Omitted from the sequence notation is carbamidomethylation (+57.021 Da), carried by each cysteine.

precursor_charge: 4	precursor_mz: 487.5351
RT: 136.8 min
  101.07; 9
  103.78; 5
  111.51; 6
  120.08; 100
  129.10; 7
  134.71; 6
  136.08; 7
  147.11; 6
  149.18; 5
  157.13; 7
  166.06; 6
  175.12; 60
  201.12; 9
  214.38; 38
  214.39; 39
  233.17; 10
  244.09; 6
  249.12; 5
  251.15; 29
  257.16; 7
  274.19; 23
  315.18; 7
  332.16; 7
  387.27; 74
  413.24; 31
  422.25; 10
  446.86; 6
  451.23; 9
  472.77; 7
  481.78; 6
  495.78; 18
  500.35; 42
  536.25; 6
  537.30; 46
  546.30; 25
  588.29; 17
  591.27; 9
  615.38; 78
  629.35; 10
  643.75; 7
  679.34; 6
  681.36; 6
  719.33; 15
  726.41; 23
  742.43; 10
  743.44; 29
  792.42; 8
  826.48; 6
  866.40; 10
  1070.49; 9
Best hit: LHIGHALTFTLQDIIVR
Confidence in the match: 0.99
Modified residues: none
Chemical formula: C90H147N25O23
Calculated mass: 1946.1102 Da
Backbone bonds with an ion: 12 of 16
Order taken from the database: L1-H2, I3-A6
Annotation: 101.07 is immonium Q; 120.08 is immonium F; 175.12 is y1; 244.09 is int. QD; 249.12 is int. TF; 251.15 is b2; 257.16 is y2-NH3; 274.19 is y2; 315.18 is b6++; 387.27 is y3; 413.24 is b8-H2O++; 422.25 is b8++; 495.78 is b9++; 500.35 is y4; 537.30 is b10-H2O++; 546.30 is b10++; 615.38 is y5; 629.35 is b6; 726.41 is y6-NH3; 742.43 is b7; 743.44 is y6

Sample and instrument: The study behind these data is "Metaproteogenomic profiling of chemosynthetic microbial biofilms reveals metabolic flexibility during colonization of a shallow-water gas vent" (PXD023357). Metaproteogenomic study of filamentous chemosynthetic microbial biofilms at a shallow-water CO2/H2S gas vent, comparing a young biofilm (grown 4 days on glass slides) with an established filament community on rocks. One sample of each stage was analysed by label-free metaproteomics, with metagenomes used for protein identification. Recorded for this sample: organism: microbial mat metagenome (Epsilon- and Gammaproteobacteria); material: filamentous microbial biofilm; setting: shallow-water marine gas vent, about 3 m depth; extract: total protein, Laemmli buffer and urea, in-gel trypsin digest; method: label-free nanoLC-MS/MS, C18, Q Exactive HF, data-dependent acquisition. Digested with trypsin.